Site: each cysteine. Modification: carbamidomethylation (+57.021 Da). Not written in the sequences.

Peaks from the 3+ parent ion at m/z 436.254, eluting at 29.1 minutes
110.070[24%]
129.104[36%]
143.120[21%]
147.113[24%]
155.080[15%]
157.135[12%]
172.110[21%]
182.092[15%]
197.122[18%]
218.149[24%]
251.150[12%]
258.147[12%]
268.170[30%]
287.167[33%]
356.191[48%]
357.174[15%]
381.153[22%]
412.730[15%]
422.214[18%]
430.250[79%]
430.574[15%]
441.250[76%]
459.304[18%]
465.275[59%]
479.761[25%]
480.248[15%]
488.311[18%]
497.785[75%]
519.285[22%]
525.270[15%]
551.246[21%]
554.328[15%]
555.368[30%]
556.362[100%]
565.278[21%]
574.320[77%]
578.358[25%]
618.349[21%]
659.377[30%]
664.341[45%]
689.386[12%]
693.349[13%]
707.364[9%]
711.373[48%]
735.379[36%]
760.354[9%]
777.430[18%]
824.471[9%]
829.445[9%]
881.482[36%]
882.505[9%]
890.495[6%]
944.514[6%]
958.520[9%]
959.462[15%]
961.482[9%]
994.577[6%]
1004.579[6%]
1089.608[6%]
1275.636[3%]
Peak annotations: 110.07 (imm H); 129.10 (y1-18); 147.11 (y1); 172.11 (a2); 182.09 (b2-18); 218.15 (y2); 251.15 (internal IH); 356.19 (y6^2+); 357.17 (internal NEI); 381.15 (internal HNE); 412.73 (y7^2+); 422.21 (internal GIHN); 430.25 (parent-18^3+); 430.57 (parent-17^3+); 441.25 (y8^2+); 465.28 (b5-18); 479.76 (b9-18^2+); 480.25 (b9-17^2+); 497.79 (y9^2+); 554.33 (y10^2+); 574.32 (y5); 578.36 (b6-18); 711.37 (y6); 824.47 (y7); 881.48 (y8); 958.52 (b9-18); 994.58 (y9); 1089.61 (b10)
Sequences that fit:
#1 QAILGIHNEIAK: 99%
Modifications: none
Elemental formula: C58H99N17O17
Calculated mass: 1305.7405 Da
Matched intensity: 57%
Measured neutral mass: 1305.740 Da
Order not fixed by the main ion series: Q1-A2, N8-I10

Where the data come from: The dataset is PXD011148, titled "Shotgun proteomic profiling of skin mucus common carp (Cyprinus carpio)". Species sampled: Cyprinus carpio. Protease for the digest: trypsin. Run on TripleTOF 5600.